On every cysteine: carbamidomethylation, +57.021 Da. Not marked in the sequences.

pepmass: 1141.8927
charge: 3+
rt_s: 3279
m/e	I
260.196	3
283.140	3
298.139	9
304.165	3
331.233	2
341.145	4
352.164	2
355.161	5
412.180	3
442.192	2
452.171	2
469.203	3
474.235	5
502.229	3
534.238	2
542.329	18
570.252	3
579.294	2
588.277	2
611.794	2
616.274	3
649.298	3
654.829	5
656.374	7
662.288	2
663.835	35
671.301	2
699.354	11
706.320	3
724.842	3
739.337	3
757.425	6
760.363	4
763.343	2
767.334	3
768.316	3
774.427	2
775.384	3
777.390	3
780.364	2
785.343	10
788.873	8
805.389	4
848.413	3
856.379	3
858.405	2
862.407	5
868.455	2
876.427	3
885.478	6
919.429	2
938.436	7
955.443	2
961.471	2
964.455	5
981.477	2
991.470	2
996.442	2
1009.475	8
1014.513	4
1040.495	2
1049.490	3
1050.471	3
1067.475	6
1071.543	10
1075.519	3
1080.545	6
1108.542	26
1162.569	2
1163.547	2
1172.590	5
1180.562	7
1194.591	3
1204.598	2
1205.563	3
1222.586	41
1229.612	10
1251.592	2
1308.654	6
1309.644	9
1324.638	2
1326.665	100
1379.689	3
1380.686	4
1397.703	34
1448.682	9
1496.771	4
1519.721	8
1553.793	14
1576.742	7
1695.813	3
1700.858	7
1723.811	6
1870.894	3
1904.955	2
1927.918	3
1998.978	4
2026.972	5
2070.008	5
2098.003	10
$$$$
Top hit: FGEDGRLYAVNPEAGFFGVAPGTGEQTNPNAIK [99%]
Molecular formula: C153H227N41O49 | Precursor mass error: +0.9 ppm | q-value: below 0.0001 | Protein: Phosphoenolpyruvate carboxykinase [GTP] (pckG, Q0RCJ7) | Residues: 303-335 | Organism: Frankia alni | Order not shown by the fragments: F1-R6, L7-Y8, P12-E13, P29-N30, I32-K33
Peak labels: y2 = 260.196, y3 = 331.233, y5 = 542.329, y6 = 656.374, y7 = 757.425, y8 = 885.478, y9 = 1014.513, y10 = 1071.543, y11 = 1172.590, y12 = 1229.612, y13 = 1326.665, y13++ = 663.835, y14 = 1397.703, y14++ = 699.354, y15 = 1496.771, y16 = 1553.793, y17 = 1700.858, y19 = 1904.955, b6 = 662.288, b8 = 938.436, b9 = 1009.475, b10 = 1108.542, b11 = 1222.586, b11++ = 611.794, b13 = 1448.682, b13++ = 724.842, b14 = 1519.721, b14++ = 760.363, b15 = 1576.742, b15++ = 788.873, b16 = 1723.811, b16++ = 862.407, b18++ = 964.455, b19 = 2026.972, b20 = 2098.003, y8-NH3 = 868.455, y13-H2O = 1308.654, y13-NH3 = 1309.644, y13-H2O++ = 654.829, y14-H2O = 1379.689, y14-NH3 = 1380.686, b9-H2O = 991.470, b15-NH3++ = 780.364, b18-H2O++ = 955.443, b20-H2O++ = 1040.495, a9 = 981.477, a10 = 1080.545, a11 = 1194.591, a16 = 1695.813, a19 = 1998.978, a20 = 2070.008, internal PNA = 283.140, internal PEA = 298.139, internal FGV = 304.165, internal NPE = 341.145, internal GFF = 352.164, internal PEAG = 355.161, internal NPEA = 412.180, internal PGTGE = 442.192, internal PEAGF = 502.229, internal PGTGEQ = 570.252, internal PEAGFF = 649.298

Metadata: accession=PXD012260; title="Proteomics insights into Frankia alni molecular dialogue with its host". organism=Frankia alni ACN14a. The sample: strain: ACN14a. The protease here was trypsin. Spectra were acquired on Q Exactive.